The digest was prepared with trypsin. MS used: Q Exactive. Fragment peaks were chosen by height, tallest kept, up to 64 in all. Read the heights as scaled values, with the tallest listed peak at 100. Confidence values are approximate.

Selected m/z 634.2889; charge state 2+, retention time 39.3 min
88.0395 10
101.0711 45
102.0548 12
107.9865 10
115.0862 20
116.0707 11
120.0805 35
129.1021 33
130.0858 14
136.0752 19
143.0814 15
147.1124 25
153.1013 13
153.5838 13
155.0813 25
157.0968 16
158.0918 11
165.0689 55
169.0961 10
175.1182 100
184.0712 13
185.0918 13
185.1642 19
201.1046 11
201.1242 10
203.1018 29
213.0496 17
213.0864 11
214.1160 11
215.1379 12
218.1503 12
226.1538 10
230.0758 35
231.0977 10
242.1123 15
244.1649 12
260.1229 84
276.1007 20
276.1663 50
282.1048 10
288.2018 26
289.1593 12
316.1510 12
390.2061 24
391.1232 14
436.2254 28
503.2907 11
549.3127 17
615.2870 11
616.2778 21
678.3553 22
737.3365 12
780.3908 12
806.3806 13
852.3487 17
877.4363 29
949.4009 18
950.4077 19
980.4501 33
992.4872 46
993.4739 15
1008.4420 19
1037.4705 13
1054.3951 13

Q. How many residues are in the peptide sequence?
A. Residue count: 10.

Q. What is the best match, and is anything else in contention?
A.
* M(ox)QDAQELFNR, 0.99

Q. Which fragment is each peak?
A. y1 = 175.1182 | y8 = 992.4872 | Imm-Q = 101.0711 | Imm-F = 120.0805 | y7 = 877.4363 | y3 = 436.2254 | y5 = 678.3553 | b2 = 276.1007 | y4 = 549.3127 | b3 = 391.1232 | y2 = 289.1593 | Imm-E = 102.0548 | y1-NH3 = 158.0918 | Imm-D = 88.0395

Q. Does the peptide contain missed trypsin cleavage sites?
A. There are none.

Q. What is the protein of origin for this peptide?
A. Uncharacterized protein (NITMOv2_4861, A0A0K2GK44), residues 282 to 291.

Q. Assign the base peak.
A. m/z 175.1182 = y1; the last residue (R), charge 1+.